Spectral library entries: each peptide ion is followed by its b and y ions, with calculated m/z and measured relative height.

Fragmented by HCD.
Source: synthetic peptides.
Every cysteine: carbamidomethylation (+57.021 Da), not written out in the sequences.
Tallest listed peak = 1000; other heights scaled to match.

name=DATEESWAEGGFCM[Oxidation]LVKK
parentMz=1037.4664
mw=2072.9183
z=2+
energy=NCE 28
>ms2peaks
mz 147.113 intens 167 y1, mz 187.071 intens 53 b2
mz 275.208 intens 565 y2, mz 288.119 intens 223 b3
mz 374.276 intens 69 y3, mz 417.162 intens 167 b4
mz 487.360 intens 92 y4, mz 546.204 intens 276 b5
mz 633.236 intens 245 b6, mz 721.352 intens 95 y12++
mz 764.868 intens 379 y13++, mz 794.426 intens 97 y6
mz 819.316 intens 82 b7, mz 829.389 intens 281 y14++
mz 890.353 intens 323 b8, mz 893.911 intens 81 y15++
mz 941.495 intens 50 y7, mz 944.434 intens 254 y16++
mz 979.953 intens 221 y17++, mz 998.516 intens 338 y8
mz 1055.538 intens 1000 y9, mz 1184.580 intens 820 y10
mz 1255.617 intens 970 y11, mz 1441.697 intens 303 y12
mz 1528.729 intens 304 y13

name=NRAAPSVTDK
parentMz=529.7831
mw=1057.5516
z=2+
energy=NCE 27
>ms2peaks
mz 147.113 intens 654 y1, mz 262.140 intens 215 y2
mz 271.151 intens 76 b2, mz 363.187 intens 245 y3
mz 394.711 intens 646 y8++, mz 399.217 intens 93 b8++
mz 413.226 intens 99 b4, mz 456.730 intens 259 b9++
mz 597.310 intens 78 b6, mz 646.341 intens 108 y6
mz 696.379 intens 315 b7, mz 797.426 intens 212 b8
mz 912.453 intens 1000 b9

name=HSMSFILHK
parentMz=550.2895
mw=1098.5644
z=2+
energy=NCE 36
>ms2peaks
mz 147.113 intens 391 y1, mz 225.098 intens 908 b2
mz 284.172 intens 1000 y2, mz 356.139 intens 144 b3
mz 397.256 intens 345 y3, mz 443.171 intens 107 b4
mz 477.237 intens 132 b8++, mz 510.340 intens 51 y4
mz 590.239 intens 388 b5, mz 703.323 intens 621 b6
mz 744.440 intens 124 y6, mz 816.407 intens 455 b7
mz 875.481 intens 185 y7, mz 953.466 intens 70 b8
mz 962.513 intens 350 y8

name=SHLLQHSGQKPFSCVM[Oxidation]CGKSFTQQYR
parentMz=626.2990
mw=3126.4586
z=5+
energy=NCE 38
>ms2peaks
mz 175.119 intens 248 y1, mz 225.098 intens 1000 b2
mz 338.182 intens 524 y2, mz 358.696 intens 90 b6++
mz 402.212 intens 72 b7++, mz 430.722 intens 28 b8++
mz 451.266 intens 134 b4, mz 454.242 intens 35 b12+++
mz 466.241 intens 173 y3, mz 494.752 intens 58 b9++
mz 529.275 intens 48 y8++, mz 557.786 intens 55 y9++
mz 579.325 intens 152 b5, mz 594.299 intens 179 y4
mz 637.801 intens 66 y10++, mz 695.347 intens 315 y5
mz 711.319 intens 94 y11++, mz 804.391 intens 46 b14++
mz 842.416 intens 265 y6, mz 860.437 intens 37 b8
mz 884.384 intens 41 y14++, mz 929.448 intens 548 y7
mz 988.496 intens 43 b9, mz 1007.458 intens 49 b17++
mz 1057.542 intens 42 y8, mz 1114.564 intens 137 y9
mz 1116.591 intens 41 b10, mz 1274.595 intens 86 y10

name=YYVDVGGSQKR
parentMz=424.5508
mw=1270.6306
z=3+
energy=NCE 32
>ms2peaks
mz 175.119 intens 159 y1, mz 288.167 intens 53 y5++
mz 303.214 intens 33 y2, mz 316.677 intens 299 y6++
mz 327.134 intens 125 b2, mz 366.212 intens 600 y7++
mz 423.725 intens 461 y8++, mz 431.272 intens 25 y3
mz 473.259 intens 563 y9++, mz 518.305 intens 71 y4
mz 554.791 intens 175 y10++, mz 575.326 intens 188 y5
mz 632.347 intens 1000 y6, mz 731.416 intens 281 y7
mz 846.443 intens 475 y8, mz 945.511 intens 37 y9

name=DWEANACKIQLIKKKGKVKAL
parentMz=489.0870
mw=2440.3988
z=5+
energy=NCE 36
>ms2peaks
mz 132.102 intens 666 y1, mz 203.139 intens 407 y2
mz 279.702 intens 24 y5++, mz 302.114 intens 1000 b2
mz 308.213 intens 77 y6++, mz 331.234 intens 378 y3
mz 333.906 intens 16 y9+++, mz 371.601 intens 69 y10+++
mz 372.261 intens 97 y7++, mz 409.295 intens 72 y11+++
mz 430.302 intens 109 y4, mz 431.156 intens 103 b3
mz 436.308 intens 242 y8++, mz 451.982 intens 88 y12+++
mz 489.676 intens 212 y13+++, mz 500.355 intens 573 y9++
mz 502.193 intens 29 b4, mz 532.375 intens 346 y14+++
mz 556.898 intens 460 y10++, mz 558.397 intens 47 y5
mz 585.718 intens 861 y15+++, mz 609.397 intens 735 y16+++
mz 613.440 intens 480 y11++, mz 615.419 intens 237 y6
mz 647.412 intens 542 y17+++, mz 671.091 intens 284 y18+++
mz 677.469 intens 306 y12++, mz 714.105 intens 40 y19+++
mz 734.011 intens 353 y13++, mz 743.514 intens 226 y7
mz 798.058 intens 133 y14++, mz 871.609 intens 107 y8
mz 878.074 intens 85 y15++, mz 913.592 intens 26 y16++
mz 999.704 intens 64 y9

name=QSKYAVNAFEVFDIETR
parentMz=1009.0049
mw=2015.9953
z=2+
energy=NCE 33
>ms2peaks
mz 175.119 intens 92 y1, mz 276.167 intens 94 y2
mz 344.193 intens 36 b3, mz 507.256 intens 35 b4
mz 518.293 intens 197 y4, mz 578.288 intens 61 y9++
mz 578.293 intens 61 b5, mz 633.320 intens 29 y5
mz 780.389 intens 59 y6, mz 879.457 intens 107 y7
mz 1008.500 intens 1000 y8, mz 1155.568 intens 99 y9
mz 1226.605 intens 140 y10, mz 1340.648 intens 266 y11
mz 1439.717 intens 156 y12, mz 1510.754 intens 163 y13
mz 1673.817 intens 120 y14

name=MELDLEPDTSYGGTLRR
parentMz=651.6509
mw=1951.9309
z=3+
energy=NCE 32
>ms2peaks
mz 175.119 intens 85 y1, mz 261.090 intens 464 b2
mz 374.174 intens 35 b3, mz 411.733 intens 14 y7++
mz 489.201 intens 83 b4, mz 505.773 intens 505 y9++
mz 563.286 intens 14 y10++, mz 611.812 intens 1000 y11++
mz 676.334 intens 288 y12++, mz 732.876 intens 639 y13++
mz 790.389 intens 595 y14++, mz 846.931 intens 885 y15++
mz 909.490 intens 64 y8, mz 911.453 intens 251 y16++
mz 1010.538 intens 30 y9, mz 1222.617 intens 31 y11

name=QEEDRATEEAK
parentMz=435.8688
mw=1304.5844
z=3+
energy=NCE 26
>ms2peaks
mz 147.113 intens 71 y1, mz 218.150 intens 610 y2
mz 402.714 intens 98 y7++, mz 460.228 intens 705 y8++
mz 476.235 intens 378 y4, mz 524.749 intens 1000 y9++
mz 577.283 intens 105 y5, mz 580.247 intens 218 b10++
mz 589.270 intens 344 y10++, mz 648.320 intens 81 y6

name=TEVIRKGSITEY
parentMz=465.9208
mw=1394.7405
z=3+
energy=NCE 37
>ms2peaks
mz 182.081 intens 1000 y1, mz 231.098 intens 783 b2
mz 330.166 intens 126 b3, mz 392.737 intens 11 b7++
mz 436.253 intens 30 b8++, mz 492.795 intens 19 b9++
mz 543.319 intens 15 b10++, mz 599.351 intens 70 b5
mz 784.468 intens 28 b7, mz 871.500 intens 64 b8
mz 984.584 intens 139 b9

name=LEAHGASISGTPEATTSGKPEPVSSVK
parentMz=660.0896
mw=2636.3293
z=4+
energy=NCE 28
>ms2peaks
mz 147.113 intens 36 y1, mz 226.119 intens 26 b4++
mz 243.134 intens 24 b2, mz 420.245 intens 20 y4
mz 421.735 intens 70 y8++, mz 433.722 intens 43 b9++
mz 451.230 intens 27 b4, mz 462.233 intens 51 b10++
mz 508.251 intens 13 b5, mz 512.757 intens 78 b11++
mz 514.293 intens 44 y10++, mz 538.618 intens 874 y16+++
mz 557.809 intens 26 y11++, mz 572.300 intens 57 y17+++
mz 579.289 intens 58 b6, mz 599.299 intens 127 b19+++
mz 608.333 intens 73 y12++, mz 658.856 intens 116 y13++
mz 666.321 intens 145 b7, mz 694.375 intens 195 y14++
mz 758.896 intens 124 y15++, mz 779.405 intens 141 b8
mz 807.423 intens 1000 y16++, mz 842.462 intens 167 y8
mz 857.947 intens 34 y17++, mz 866.437 intens 63 b9
mz 886.457 intens 114 y18++, mz 898.445 intens 33 b19++
mz 923.458 intens 108 b10, mz 929.973 intens 73 y19++
mz 1024.506 intens 154 b11

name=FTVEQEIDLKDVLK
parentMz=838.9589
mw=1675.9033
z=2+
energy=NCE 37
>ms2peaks
mz 147.113 intens 637 y1, mz 249.123 intens 1000 b2
mz 260.197 intens 497 y2, mz 348.192 intens 100 b3
mz 359.265 intens 305 y3, mz 472.295 intens 27 y8++
mz 474.292 intens 577 y4, mz 477.234 intens 207 b4
mz 602.387 intens 468 y5, mz 605.293 intens 76 b5
mz 665.367 intens 64 y11++, mz 715.471 intens 545 y6
mz 734.336 intens 71 b6, mz 830.498 intens 600 y7
mz 943.582 intens 411 y8, mz 1072.625 intens 396 y9
mz 1200.683 intens 195 y10, mz 1318.652 intens 77 b11
mz 1329.726 intens 312 y11, mz 1428.794 intens 113 y12